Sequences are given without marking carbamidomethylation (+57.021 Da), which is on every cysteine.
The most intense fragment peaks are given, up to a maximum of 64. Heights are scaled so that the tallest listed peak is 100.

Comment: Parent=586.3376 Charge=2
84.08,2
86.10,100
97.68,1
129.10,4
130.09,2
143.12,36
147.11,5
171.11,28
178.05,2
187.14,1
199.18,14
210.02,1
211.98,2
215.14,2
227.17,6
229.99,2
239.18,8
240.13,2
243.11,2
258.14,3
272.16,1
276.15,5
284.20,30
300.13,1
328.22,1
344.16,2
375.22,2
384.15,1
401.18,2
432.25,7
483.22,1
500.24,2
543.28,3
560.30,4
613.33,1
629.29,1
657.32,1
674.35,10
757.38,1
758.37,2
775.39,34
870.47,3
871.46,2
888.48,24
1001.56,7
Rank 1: GLLLTNQGVEK
Confidence: 0.99
Other candidates: none
Modified residues: none
Formula: C51H90N14O17
Calculated mass: 1170.6608 Da
Mass error: -0.2 ppm
Bonds covered: 9 of 10
Protein: Mitochondrial RNA binding complex 1 subunit (LtaPh_3327400, A0A640KWS6)
Position in protein: 209-219
Taxon: Leishmania tarentolae
Neutral mass: 1170.661 Da
Fragment ions: 147.11 y1 +K; 276.15 y2 +E; 375.22 y3 +V; 432.25 y4 +G; 560.30 y5 +Q; 674.35 y6 +N; 775.39 y7 +T; 888.48 y8 +L; 1001.56 y9 +L; 171.11 b2 +GL; 284.20 b3 +L; 129.10 y1-H2O; 130.09 y1-NH3; 258.14 y2-H2O; 543.28 y5-NH3; 657.32 y6-NH3; 757.38 y7-H2O; 758.37 y7-NH3; 870.47 y8-H2O; 871.46 y8-NH3; 143.12 a2; 187.14 int. LT-CO; 199.18 int. LL-CO; 215.14 int. LT; 227.17 int. LL; 243.11 int. NQ; 300.13 int. NQG; 328.22 int. LLT; 344.16 int. TNQ; 401.18 int. TNQG; 84.08 imm K-NH3; 86.10 imm L/I

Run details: Organisms in this study: Leishmania tarentolae and Trypanosoma cruzi cruzi. Peptides were generated by digestion with trypsin. Instrument | Q Exactive.